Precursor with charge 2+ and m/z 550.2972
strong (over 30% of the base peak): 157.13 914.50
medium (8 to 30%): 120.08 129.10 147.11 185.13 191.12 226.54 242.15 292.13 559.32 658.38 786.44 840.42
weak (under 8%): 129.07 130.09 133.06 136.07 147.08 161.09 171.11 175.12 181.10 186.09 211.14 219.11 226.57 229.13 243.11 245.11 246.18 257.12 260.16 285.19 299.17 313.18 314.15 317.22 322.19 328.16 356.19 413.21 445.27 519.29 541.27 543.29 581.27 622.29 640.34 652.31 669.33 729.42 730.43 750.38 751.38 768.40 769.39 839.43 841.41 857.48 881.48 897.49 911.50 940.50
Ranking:
#1 AFLQNEHLK (confidence 90%)
Molecular formula: C50H78N14O14
Monoisotopic mass: 1098.5822 Da
Precursor mass error: -2.1 ppm
Explained intensity: 16%
Backbone bonds with an ion: 4 of 8
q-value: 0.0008
Protein match: sucrose-phosphate synthase (Ferpe_0508, H9UAV3)
Location: 282-290
Protein's organism: Fervidobacterium pennivorans
Order taken from the database: A1-F2, N5-L8
Identified fragments: immonium F at 120.08 | y1-H2O+ at 129.10 | y1-NH3+ at 130.09 | y1+ at 147.11 | a2+ at 191.12 | b2+ at 219.11 | y5+ at 640.34 | y6-H2O+ at 750.38 | y6-NH3+ at 751.38 | y6+ at 768.40 | y7+ at 881.48

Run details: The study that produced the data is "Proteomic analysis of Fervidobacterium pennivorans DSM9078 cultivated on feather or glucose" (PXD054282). Species sampled: Fervidobacterium pennivorans DSM 9078. Recorded for this sample: strain: DSM 9078; genome: CP003260. Protease: trypsin. MS instrument: Orbitrap Exploris 480.